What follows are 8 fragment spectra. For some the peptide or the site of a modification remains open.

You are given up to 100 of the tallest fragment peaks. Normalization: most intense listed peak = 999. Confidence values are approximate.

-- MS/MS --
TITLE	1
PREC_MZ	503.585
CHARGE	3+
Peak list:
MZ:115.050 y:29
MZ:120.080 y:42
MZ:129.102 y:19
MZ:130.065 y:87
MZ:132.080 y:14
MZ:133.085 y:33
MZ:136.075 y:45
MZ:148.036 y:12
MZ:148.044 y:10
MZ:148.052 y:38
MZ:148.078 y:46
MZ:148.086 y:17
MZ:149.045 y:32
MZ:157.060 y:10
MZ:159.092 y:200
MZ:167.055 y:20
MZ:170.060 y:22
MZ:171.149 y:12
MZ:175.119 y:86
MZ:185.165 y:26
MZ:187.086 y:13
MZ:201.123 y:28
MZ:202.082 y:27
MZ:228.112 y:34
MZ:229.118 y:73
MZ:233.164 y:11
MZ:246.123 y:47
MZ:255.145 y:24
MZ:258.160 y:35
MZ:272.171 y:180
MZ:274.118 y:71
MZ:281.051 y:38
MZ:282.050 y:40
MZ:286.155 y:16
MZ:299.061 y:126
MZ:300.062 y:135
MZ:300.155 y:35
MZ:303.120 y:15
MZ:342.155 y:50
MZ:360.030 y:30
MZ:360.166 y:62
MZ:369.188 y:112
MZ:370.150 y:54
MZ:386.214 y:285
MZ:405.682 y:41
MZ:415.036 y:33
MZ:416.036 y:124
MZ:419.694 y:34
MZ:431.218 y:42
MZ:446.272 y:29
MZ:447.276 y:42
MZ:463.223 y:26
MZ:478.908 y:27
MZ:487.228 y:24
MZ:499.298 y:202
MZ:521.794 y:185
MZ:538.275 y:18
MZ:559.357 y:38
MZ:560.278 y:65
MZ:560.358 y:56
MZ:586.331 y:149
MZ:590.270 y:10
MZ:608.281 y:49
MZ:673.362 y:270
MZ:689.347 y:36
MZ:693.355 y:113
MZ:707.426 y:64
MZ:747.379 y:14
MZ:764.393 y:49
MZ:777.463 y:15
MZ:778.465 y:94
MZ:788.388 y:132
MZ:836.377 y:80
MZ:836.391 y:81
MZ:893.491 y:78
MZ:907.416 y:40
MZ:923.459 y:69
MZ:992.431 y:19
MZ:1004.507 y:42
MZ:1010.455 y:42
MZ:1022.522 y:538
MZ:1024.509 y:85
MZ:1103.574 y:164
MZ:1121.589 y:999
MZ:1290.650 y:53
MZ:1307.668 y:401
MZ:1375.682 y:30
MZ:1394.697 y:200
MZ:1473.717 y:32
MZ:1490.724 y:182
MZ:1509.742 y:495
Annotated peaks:
175.119: y1 +R
272.171: y2 +P
386.214: y3 +N
499.298: y4 +I
586.331: y5 +S
673.362: y6 +S
923.459: y8 +ID[Cation:Na]
1022.522: y9 +V
1121.589: y10 +V
1307.668: y11 +W
1394.697: y12 +S
115.050: b2 +GG
202.082: b3 +S
487.228: b5 +WV
836.391: b8 +VID[Cation:Na]
1010.455: b10 +SS
255.145: y2-NH3
369.188: y3-NH3
1004.507: y9-H2O
1103.574: y10-H2O
1290.650: y11-NH3
689.347: y12-NH3²⁺
370.150: b4-H2O
201.123: internal SI
246.123: internal SW-CO
258.160: internal WV-CO
274.118: internal SW
286.155: internal WV
159.092: immonium W
Sequence: GGSWVVIDSSINPR with a sodium ion in place of a proton (+21.982 Da); the site is not settled (probable)

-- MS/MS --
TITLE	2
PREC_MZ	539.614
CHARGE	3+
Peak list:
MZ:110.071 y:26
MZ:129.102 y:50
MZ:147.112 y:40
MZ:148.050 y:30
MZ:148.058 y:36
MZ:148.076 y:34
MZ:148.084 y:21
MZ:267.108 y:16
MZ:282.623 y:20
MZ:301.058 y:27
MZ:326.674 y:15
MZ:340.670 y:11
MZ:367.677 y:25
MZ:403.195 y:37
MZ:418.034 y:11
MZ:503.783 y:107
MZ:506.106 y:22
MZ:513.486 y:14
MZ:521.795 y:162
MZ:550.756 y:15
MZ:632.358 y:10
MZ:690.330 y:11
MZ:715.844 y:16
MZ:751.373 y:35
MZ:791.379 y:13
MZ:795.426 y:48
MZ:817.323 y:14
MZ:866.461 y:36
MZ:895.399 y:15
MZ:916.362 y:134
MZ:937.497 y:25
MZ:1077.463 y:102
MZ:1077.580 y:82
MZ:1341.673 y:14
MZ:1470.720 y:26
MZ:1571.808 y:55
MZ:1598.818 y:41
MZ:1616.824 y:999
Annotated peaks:
147.112: y1 +K
632.358: y5
795.426: y6 +Y
866.461: y7 +A
937.497: y8 +A
267.108: b2 +HE
340.670: b5²⁺ +EK[Carbamidomethyl]V
751.373: b6 +A
550.756: b9²⁺ +AYD
1341.673: b11 +KL
1470.720: b12 +E
129.102: y1-H2O
282.623: b4-NH3²⁺
367.677: b6-NH3²⁺
403.195: b7-NH3²⁺
1616.824: p
110.071: immonium H
Sequence: HEEK[Carbamidomethyl]VAAYDKLEK (outside chance); alternatively HEE[Carbamidomethyl]KVAAYDKLEK (outside chance); alternatively H[Carbamidomethyl]EEKVAAYDKLEK (outside chance)

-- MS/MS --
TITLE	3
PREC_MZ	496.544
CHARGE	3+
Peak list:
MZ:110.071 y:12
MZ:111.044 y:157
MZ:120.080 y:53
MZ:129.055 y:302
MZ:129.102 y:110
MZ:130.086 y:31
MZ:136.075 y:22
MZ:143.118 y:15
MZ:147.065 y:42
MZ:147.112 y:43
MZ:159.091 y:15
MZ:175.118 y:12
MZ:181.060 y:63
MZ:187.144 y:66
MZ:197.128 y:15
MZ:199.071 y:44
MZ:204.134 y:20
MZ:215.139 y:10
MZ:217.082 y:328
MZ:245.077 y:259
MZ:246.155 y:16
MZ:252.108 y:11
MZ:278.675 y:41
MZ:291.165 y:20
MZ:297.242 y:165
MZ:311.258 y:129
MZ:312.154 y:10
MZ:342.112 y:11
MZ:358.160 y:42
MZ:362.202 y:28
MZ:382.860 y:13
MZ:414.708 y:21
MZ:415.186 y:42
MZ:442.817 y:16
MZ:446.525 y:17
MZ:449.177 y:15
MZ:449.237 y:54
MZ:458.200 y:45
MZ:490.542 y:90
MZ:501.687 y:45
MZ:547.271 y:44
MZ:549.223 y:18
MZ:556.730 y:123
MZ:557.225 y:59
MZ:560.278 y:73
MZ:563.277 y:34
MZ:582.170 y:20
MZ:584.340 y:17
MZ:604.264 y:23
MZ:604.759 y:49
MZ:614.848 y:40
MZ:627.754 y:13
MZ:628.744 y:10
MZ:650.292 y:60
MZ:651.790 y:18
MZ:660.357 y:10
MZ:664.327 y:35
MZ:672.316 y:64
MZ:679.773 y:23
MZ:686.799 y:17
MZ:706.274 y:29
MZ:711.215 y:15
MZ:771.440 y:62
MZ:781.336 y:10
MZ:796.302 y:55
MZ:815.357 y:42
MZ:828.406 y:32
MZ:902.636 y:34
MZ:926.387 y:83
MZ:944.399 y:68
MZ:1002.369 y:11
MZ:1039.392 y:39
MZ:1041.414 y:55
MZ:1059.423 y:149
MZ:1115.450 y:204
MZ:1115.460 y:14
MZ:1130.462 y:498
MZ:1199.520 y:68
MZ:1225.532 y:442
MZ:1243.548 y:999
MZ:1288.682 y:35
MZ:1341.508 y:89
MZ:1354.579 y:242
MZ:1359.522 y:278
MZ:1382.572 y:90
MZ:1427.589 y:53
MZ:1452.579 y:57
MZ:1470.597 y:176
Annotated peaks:
147.112: y1 +K
204.134: y2 +G
291.165: y3 +S
362.202: y4 +A
449.237: y5 +S
563.277: y6 +N
664.327: y7 +T
944.399: y9 +E[Cation:Ca]I
1059.423: y10 +D
1130.462: y11 +A
1243.548: y12 +L
415.186: y12³⁺
686.799: y13²⁺ +E
458.200: y13³⁺
245.077: b2 +DE
358.160: b3 +L
711.215: b6 +ADE[Cation:Ca]
1039.392: b9 +ITN
1341.508: b13
129.102: y1-H2O
130.086: y1-NH3
926.387: y9-H2O
1041.414: y10-H2O
556.730: y11-H2O²⁺
557.225: y11-NH3²⁺
1225.532: y12-H2O
1354.579: y13-H2O
217.082: a2
490.542: p-H2O³⁺
187.144: internal IT-CO
197.128: internal IT-H2O
215.139: internal IT
Sequence: DELADEITNSASGK with a calcium ion in place of two protons (+37.947 Da); the site is not settled (probable)

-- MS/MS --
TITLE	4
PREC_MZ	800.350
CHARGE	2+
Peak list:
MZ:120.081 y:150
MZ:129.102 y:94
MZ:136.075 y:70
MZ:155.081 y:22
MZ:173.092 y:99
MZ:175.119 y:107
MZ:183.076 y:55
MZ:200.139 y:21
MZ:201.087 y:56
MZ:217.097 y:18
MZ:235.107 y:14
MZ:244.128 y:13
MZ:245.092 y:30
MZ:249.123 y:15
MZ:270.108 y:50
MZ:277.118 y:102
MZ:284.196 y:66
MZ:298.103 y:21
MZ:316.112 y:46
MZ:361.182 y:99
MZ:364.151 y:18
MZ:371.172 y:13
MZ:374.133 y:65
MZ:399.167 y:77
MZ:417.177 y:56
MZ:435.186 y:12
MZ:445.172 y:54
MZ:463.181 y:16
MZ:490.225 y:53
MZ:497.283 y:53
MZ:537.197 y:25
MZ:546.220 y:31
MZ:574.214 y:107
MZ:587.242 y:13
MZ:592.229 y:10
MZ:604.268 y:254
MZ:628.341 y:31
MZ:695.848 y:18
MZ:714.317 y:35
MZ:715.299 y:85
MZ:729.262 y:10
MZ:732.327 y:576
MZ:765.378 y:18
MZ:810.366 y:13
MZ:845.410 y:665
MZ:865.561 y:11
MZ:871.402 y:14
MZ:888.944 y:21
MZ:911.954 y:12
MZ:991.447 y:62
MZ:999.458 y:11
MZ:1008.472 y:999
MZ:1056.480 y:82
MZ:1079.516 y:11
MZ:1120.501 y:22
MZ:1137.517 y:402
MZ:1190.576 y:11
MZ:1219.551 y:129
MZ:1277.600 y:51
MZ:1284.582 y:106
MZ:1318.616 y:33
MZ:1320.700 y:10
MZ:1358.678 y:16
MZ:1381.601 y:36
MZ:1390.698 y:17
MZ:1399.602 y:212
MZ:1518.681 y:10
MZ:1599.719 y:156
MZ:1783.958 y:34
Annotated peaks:
175.119: y1 +R
361.182: y3 +GE
490.225: y4 +E
604.268: y5 +N
732.327: y6 +Q
845.410: y7 +L
1008.472: y8 +Y
1137.517: y9 +E
1284.582: y10 +F
1399.602: y11 +S[Formyl]
201.087: b2 +EA
316.112: b3 +S[Formyl]
463.181: b4 +F
592.229: b5 +E
587.242: y5-NH3
714.317: y6-H2O
715.299: y6-NH3
991.447: y8-NH3
1381.601: y11-H2O
183.076: b2-H2O
298.103: b3-H2O
445.172: b4-H2O
574.214: b5-H2O
173.092: a2
435.186: a4
249.123: internal FE-CO
277.118: internal FE
120.081: immonium F
136.075: immonium Y
Sequence: EAS[Formyl]FEYLQNEGER (probable)

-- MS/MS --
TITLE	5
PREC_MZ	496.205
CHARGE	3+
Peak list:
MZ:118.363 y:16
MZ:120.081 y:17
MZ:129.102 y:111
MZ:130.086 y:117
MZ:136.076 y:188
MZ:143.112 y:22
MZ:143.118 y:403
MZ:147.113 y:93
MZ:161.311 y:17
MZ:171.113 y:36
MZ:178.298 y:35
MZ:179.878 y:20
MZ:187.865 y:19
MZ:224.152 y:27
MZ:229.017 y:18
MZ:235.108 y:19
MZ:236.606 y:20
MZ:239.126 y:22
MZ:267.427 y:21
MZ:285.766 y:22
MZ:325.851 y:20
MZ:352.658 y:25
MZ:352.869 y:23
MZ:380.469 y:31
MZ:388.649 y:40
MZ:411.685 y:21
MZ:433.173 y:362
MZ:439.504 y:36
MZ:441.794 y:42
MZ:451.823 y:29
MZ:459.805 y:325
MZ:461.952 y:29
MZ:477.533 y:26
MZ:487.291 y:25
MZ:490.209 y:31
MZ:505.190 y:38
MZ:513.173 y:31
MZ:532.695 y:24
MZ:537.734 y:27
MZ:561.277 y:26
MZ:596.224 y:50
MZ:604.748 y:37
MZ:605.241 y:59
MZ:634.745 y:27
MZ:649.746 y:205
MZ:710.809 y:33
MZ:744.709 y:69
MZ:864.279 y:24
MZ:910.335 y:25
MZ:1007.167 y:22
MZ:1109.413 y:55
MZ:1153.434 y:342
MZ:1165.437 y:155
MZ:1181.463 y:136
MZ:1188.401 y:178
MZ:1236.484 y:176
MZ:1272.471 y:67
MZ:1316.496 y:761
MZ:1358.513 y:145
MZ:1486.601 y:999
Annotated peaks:
147.113: y1 +K
1153.434: y10
1316.496: y11 +Y
439.504: y11³⁺
171.113: b2 +GL
129.102: y1-H2O
130.086: y1-NH3
532.695: y9-H2O²⁺
649.746: y11-H2O²⁺
143.118: a2
1486.601: p
120.081: immonium F
136.076: immonium Y
Sequence: GLYAAFDC[Carbamidomethyl]TATMK with a calcium ion in place of two protons (+37.947 Da); the site is not settled (outside chance)

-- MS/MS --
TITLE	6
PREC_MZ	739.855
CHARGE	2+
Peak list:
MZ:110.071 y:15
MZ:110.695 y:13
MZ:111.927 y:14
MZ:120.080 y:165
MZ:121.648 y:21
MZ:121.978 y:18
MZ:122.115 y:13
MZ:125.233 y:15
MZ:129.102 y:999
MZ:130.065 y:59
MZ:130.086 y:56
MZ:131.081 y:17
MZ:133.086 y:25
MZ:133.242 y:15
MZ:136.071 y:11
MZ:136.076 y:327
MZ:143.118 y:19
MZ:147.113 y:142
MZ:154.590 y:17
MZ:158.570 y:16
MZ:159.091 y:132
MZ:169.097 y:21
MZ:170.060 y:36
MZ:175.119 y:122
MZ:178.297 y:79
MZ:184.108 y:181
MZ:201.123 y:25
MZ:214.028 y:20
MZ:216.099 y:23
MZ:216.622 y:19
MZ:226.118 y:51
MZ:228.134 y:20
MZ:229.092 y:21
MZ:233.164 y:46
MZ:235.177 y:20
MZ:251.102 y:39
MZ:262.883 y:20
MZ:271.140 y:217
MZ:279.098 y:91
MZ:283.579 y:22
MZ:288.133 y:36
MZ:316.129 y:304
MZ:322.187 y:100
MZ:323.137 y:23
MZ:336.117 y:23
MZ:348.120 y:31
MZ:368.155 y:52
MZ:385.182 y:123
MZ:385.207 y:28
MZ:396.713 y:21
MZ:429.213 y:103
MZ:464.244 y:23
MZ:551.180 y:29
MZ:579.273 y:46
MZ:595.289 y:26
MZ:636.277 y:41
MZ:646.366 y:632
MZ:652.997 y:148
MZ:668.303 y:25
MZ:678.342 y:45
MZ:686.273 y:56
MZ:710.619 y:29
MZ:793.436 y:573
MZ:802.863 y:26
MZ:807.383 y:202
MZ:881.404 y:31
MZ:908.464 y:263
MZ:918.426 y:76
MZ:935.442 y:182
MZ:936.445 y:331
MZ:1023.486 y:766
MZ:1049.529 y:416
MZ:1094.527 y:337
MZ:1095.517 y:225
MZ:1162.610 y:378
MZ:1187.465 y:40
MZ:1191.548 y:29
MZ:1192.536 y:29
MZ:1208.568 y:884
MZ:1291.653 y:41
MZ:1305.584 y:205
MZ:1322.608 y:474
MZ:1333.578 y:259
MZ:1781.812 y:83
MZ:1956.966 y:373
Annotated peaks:
175.119: y1 +R
322.187: y2 +F
646.366: y5 +PNL
793.436: y6 +F
908.464: y7 +D
1023.486: y8 +D
1094.527: y9 +A
1208.568: y10 +N
1322.608: y11 +N
271.140: b2 +[Carbamidomethyl]-VN
385.182: b3 +N
686.273: b6 +ADD
1191.548: y10-NH3
1305.584: y11-NH3
368.155: b3-NH3
129.102: a1
228.134: internal NL
229.092: internal NN
120.080: immonium F
Sequence: [Carbamidomethyl]-VNNADDFPNLFR (favoured)

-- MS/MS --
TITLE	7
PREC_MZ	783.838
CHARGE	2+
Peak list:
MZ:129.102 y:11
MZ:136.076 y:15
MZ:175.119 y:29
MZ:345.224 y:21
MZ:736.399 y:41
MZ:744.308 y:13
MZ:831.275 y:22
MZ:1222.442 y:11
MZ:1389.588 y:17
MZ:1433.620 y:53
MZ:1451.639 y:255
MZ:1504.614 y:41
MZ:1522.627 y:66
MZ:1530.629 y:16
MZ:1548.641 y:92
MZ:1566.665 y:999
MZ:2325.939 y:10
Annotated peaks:
175.119: y1 +R
345.224: y3 +GL
736.399: y6 +YVE
1451.639: y12
831.275: b7
1222.442: b10 +YVE
1433.620: y12-H2O
1566.665: p
136.076: immonium Y
Sequence: DQGTYEDYVEGLR, carrying a sodium ion in place of a proton (+21.982 Da) at an undetermined site (uncertain)

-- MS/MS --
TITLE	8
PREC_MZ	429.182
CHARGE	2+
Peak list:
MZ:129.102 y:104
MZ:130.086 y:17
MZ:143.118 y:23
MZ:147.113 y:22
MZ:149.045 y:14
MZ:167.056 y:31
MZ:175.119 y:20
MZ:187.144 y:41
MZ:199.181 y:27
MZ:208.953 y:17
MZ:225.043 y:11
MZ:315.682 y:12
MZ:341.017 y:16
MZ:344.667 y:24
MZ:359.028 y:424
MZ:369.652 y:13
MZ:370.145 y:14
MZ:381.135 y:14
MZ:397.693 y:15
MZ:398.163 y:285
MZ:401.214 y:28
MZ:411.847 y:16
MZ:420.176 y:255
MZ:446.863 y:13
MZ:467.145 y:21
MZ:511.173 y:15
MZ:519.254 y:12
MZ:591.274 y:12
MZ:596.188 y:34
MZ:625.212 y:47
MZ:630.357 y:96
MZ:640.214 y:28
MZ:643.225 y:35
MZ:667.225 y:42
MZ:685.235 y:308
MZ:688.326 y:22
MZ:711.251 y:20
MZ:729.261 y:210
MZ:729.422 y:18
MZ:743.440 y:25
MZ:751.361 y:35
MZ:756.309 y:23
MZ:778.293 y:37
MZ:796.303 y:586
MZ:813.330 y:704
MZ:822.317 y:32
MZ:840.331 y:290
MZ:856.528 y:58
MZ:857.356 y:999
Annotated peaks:
147.113: y1 +K
643.225: y5
756.309: y6 +L
511.173: b4
640.214: b5 +E
711.251: b6 +A
129.102: y1-H2O
130.086: y1-NH3
625.212: y5-H2O
369.652: y6-H2O²⁺
370.145: y6-NH3²⁺
187.144: a2
420.176: p-H2O²⁺
857.356: p
Sequence: TLEEEAK with a calcium ion in place of two protons (+37.947 Da) (unlocalised) (uncertain)

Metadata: The sample derives from Homo sapiens. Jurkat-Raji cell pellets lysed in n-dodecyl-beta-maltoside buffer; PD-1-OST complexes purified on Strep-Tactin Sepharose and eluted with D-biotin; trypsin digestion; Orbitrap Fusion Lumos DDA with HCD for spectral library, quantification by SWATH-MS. The digesting enzyme was trypsin. Run on Orbitrap Fusion Lumos. Fragments with a clear isotope pattern were recalculated as singly charged ions.